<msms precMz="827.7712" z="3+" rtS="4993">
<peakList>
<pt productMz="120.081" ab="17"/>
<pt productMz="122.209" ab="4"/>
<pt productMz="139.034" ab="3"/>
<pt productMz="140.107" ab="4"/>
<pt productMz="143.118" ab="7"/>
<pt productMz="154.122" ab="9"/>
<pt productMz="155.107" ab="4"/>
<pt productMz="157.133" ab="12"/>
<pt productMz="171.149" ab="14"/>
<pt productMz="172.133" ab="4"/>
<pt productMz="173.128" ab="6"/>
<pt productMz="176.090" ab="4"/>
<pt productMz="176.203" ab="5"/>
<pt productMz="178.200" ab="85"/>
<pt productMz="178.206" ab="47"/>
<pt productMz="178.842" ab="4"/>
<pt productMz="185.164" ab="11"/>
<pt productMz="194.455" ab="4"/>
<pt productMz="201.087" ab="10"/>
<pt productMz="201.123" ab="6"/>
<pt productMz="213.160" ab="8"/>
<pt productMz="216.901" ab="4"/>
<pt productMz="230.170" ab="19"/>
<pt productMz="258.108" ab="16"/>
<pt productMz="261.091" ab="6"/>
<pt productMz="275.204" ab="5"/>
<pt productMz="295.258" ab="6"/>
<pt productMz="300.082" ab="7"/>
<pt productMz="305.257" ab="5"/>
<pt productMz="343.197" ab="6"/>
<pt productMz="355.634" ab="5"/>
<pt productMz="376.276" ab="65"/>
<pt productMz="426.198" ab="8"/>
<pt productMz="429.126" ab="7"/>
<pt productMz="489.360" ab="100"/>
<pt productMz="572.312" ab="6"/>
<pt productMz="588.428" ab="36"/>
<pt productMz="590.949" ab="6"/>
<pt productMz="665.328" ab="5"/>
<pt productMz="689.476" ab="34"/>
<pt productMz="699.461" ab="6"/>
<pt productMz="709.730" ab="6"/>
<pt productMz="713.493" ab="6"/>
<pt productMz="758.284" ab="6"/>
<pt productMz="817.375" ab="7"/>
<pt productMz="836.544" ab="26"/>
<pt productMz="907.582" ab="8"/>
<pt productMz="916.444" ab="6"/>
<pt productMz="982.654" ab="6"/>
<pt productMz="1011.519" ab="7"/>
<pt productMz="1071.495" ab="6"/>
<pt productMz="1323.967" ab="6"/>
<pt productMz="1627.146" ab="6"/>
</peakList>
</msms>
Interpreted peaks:
- imm F, 120.08
- internal-IS-CO, 173.13
- internal-VI-CO, 185.16
- b2, 201.09
- internal-IS, 201.12
- internal-VI, 213.16
- tag ion, 230.17
- b3, 258.11
- internal-EM, 261.09
- y1, 376.28
- y2, 489.36
- y3, 588.43
- y4, 689.48
- b8, 817.38
- y5, 836.54
- y6, 907.58
- b9, 916.44
- b10-H2O, 1011.52
Suggested sequence: AEGISVEMVIVEDDSAFTVLK[TMT6plex] (prob. 0.99)
Formula: C107[13C]4H182N23[15N]O37S
Calculated monoisotopic mass: 2480.2923 Da
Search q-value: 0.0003
From protein: Triokinase/FMN cyclase (Tkfc, Q8VC30)
Location: 127-147
Observed mass: 2480.292 Da

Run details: Species sampled: Mus musculus. Recorded for this sample: run type: fraction series; material: liver; genotype: Hlcs floxed; time: 24 h fasted; tmt mix: eGFP-injected control and iCre-injected Hlcs liver knockout; fraction: 17. Proteins were cut into peptides with trypsin. Tandem mass spectra were obtained on Orbitrap Fusion Lumos by means of HCD fragmentation.